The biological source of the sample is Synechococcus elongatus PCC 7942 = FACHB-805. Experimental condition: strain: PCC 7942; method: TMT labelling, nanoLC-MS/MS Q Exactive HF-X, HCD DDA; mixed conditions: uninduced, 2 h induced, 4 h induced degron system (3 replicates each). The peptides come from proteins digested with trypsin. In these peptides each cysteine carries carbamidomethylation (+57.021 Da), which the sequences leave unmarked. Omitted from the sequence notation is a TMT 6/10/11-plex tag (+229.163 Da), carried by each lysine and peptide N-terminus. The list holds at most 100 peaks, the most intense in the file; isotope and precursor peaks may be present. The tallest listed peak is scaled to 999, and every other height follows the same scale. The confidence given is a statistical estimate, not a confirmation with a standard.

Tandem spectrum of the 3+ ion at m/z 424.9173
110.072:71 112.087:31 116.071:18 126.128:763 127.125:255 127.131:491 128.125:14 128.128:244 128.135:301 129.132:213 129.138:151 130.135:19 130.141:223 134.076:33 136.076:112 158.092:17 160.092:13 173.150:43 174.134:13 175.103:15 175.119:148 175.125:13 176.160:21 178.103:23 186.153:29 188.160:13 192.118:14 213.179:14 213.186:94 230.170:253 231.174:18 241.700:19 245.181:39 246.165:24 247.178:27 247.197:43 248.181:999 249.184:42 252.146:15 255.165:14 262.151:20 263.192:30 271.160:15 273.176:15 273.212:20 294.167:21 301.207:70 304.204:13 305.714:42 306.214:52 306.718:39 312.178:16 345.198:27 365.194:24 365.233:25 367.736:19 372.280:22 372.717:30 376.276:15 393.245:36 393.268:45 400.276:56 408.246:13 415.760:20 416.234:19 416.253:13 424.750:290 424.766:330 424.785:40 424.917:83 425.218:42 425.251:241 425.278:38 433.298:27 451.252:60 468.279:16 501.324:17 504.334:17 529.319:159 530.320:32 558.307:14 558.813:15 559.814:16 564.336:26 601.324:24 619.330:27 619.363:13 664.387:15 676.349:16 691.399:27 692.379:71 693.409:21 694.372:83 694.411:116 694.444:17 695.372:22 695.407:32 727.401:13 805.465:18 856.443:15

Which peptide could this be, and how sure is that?
AVEYIHRR - 99%

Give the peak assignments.
y1: 175.119
y3: 468.279
y5++: 372.717
b1: 301.207
b2: 400.276
b3: 529.319
b4: 692.379
b5: 805.465
y1-NH3: 158.092
y3-NH3: 451.252
y4-NH3: 564.336
y5-NH3: 727.401
y6-NH3: 856.443
a1: 273.212
a2: 372.280
a3: 501.324
a4: 664.387
precursor+++: 424.917
imm H: 110.072
imm R-NH3: 112.087
imm Y: 136.076
intact tag: 230.170
reporter: 126.128
reporter: 127.125
reporter: 127.131
reporter: 128.125
reporter: 128.128
reporter: 128.135
reporter: 129.132
reporter: 129.138
reporter: 130.135
reporter: 130.141
intact tag M+1: 231.174
b3 M+1: 530.320

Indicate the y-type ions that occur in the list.
y1, y3 and y5.

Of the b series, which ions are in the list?
b1, b2, b3, b4 and b5.

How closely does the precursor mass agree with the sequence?
The theoretical m/z is 424.9173, which gives an error of -0.1 ppm.